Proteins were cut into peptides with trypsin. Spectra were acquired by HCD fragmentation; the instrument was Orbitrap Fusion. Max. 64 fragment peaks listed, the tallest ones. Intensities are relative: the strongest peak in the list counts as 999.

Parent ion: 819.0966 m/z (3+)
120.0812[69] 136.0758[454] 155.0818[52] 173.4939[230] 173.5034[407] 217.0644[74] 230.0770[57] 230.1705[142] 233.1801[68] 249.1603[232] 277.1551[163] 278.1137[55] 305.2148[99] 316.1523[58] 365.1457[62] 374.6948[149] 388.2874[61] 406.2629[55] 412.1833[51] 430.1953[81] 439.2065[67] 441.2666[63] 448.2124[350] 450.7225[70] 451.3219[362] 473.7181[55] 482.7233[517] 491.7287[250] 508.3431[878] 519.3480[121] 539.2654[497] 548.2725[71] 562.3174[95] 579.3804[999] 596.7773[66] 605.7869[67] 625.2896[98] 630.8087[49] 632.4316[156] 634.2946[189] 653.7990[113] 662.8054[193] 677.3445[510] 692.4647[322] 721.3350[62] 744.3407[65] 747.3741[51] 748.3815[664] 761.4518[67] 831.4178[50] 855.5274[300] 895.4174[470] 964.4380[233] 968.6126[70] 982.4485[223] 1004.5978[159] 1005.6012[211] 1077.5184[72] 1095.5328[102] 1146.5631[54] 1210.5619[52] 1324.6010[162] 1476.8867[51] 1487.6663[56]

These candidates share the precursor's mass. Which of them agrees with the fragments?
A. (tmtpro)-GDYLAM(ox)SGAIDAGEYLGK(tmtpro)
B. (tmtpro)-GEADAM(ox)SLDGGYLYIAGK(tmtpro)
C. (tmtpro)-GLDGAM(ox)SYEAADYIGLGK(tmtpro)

B fits best.

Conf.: very strong
Fragment matches:
mz,ion
451.3219,y1
508.3431,y2
579.3804,y3
692.4647,y4
855.5274,y5
968.6126,y6
562.3174,b3
677.3445,b4
748.3815,b5
895.4174,b6
982.4485,b7
1095.5328,b8
1210.5619,b9
1324.6010,b11
1487.6663,b12
831.4178,b6-CH4SO
964.4380,b7-H2O
1077.5184,b8-H2O
1146.5631,b9-CH4SO
230.0770,int DGG
249.1603,int YL-CO
277.1551,int YL
278.1137,int GGY
316.1523,int SLD
136.0758,Y immonium
305.2148,whole tag